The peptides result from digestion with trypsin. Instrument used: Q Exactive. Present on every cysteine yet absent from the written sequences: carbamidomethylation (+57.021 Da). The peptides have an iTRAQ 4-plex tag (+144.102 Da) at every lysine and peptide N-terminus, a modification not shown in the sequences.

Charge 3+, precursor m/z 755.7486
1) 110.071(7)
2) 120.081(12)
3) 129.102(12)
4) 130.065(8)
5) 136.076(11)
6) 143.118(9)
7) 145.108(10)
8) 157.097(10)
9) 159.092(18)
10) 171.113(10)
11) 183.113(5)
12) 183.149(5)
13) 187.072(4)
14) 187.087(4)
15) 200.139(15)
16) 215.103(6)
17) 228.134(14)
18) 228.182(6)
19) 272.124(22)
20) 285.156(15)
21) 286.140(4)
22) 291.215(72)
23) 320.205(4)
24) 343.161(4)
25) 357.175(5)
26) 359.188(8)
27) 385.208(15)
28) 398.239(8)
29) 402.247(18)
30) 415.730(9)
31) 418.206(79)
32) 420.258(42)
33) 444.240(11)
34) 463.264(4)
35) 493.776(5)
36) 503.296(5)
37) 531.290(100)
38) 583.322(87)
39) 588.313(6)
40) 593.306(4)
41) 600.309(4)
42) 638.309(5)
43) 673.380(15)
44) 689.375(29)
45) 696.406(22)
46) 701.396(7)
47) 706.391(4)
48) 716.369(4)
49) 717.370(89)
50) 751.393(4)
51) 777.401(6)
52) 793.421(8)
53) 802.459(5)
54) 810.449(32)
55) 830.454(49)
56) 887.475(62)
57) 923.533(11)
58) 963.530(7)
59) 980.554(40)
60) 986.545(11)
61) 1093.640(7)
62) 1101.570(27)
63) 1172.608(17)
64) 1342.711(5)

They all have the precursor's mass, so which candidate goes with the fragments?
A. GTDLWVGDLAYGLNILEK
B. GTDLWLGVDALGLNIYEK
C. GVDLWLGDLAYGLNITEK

(B)
b and y ions with a match: 8 for A, 17 for B and 2 for C.

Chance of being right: 99%
Peak labels: 291.215 [y1]; 420.258 [y2]; 583.322 [y3]; 696.406 [y4]; 810.449 [y5]; 923.533 [y6]; 980.554 [y7]; 1093.640 [y8]; 418.206 [b3]; 531.290 [b4]; 717.370 [b5]; 830.454 [b6]; 887.475 [b7]; 986.545 [b8]; 1101.570 [b9]; 1172.608 [b10]; 1342.711 [b12]; 402.247 [y2-H2O]; 793.421 [y5-NH3]; 963.530 [y7-NH3]; 503.296 [a4]; 689.375 [a5]; 802.459 [a6]; 129.102 [int. GV-CO]; 143.118 [int. LG-CO]; 157.097 [int. GV]; 171.113 [int. LG]; 187.072 [int. DA]; 200.139 [int. LN-CO]; 215.103 [int. VD]; 228.134 [int. LN]; 272.124 [int. GVD]; 285.156 [int. GLN]; 286.140 [int. VDA]; 343.161 [int. GVDA]; 357.175 [int. DALG]; 385.208 [int. LGVD]; 398.239 [int. LGLN]; 136.076 [imm Y]; 159.092 [imm W]; 145.108 [intact tag]